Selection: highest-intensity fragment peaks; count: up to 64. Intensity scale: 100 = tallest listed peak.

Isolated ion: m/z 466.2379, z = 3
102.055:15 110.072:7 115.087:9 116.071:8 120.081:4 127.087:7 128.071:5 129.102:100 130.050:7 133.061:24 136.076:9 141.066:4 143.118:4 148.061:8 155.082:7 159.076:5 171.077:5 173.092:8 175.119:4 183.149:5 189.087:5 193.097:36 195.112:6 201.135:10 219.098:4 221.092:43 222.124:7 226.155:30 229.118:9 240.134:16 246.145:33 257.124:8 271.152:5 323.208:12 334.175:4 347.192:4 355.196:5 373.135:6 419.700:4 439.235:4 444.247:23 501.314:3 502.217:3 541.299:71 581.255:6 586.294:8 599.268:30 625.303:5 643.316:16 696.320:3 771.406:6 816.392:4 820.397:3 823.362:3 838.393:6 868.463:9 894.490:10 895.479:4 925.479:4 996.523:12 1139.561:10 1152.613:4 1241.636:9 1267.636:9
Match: EKPKEEDPPKAE (firm, 99%)
Backbone bonds with an ion: 7 of 11; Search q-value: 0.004; Source protein: Enamelin (ENAM, Q9NRM1); Residues: 225-236; Species: Homo sapiens; Order taken from the database: E1-K2, K4-D7
Fragment matches: 102.055: a(1), 130.050: y(1)-H2O, 148.061: y(1), 219.098: y(2), 240.134: b(2)-H2O, 271.152: y(5)++, 323.208: int PPK, 347.192: y(3), 355.196: b(3), 419.700: b(7)-H2O++, 444.247: y(4), 502.217: int KEED, 541.299: y(5), 599.268: int PKEED, 696.320: int PKEEDP, 838.393: b(7)-H2O, 1139.561: y(10)

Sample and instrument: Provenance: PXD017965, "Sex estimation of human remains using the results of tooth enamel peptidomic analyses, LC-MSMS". The biological source of the sample is Homo sapiens. The sample: material: tooth enamel (archaeological remains). No protease was used to prepare these peptides. Instrument of acquisition: Q Exactive.